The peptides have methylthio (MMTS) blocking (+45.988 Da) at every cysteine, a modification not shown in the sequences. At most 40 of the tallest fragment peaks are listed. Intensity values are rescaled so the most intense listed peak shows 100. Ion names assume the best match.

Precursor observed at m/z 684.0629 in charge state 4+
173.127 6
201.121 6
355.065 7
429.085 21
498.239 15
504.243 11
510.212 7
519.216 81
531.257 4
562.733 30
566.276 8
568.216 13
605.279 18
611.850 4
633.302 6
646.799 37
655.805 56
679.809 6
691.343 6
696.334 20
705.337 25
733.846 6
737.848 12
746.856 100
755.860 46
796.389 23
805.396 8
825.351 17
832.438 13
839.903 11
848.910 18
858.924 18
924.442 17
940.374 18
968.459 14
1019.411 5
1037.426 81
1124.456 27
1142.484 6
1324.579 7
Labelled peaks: y6 at 568.216 | y9 at 825.351 | y10 at 940.374 | y11 at 1037.426 | y11²⁺ at 519.216 | y12 at 1124.456 | y12²⁺ at 562.733 | y14 at 1324.579 | b11²⁺ at 605.279 | b12²⁺ at 655.805 | b13²⁺ at 705.337 | b14²⁺ at 755.860 | b14³⁺ at 504.243 | b15²⁺ at 805.396 | b16²⁺ at 848.910 | b16³⁺ at 566.276 | y11-H2O at 1019.411 | y11-H2O²⁺ at 510.212 | b12-H2O²⁺ at 646.799 | b13-H2O²⁺ at 696.334 | b14-H2O²⁺ at 746.856 | b15-H2O²⁺ at 796.389 | b16-H2O²⁺ at 839.903 | prec-NH3⁴⁺ at 679.809 | TV-CO internal at 173.127 | TV internal at 201.121
Proposed sequence: TN[+0.9840]HIGHTGYLNTVTVSPDGSLCASGGK [45%]; or TNHIGHTGYLN[+0.9840]TVTVSPDGSLCASGGK [35%]
Same sequence; the site is what is uncertain.
Measured neutral mass: 2732.222 Da

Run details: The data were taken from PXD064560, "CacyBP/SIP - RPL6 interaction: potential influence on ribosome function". Organism of origin: Mus musculus. Sample conditions: strain: NB2a neuroblastoma cell line; material: cell lysate. The proteins had been digested by trypsin.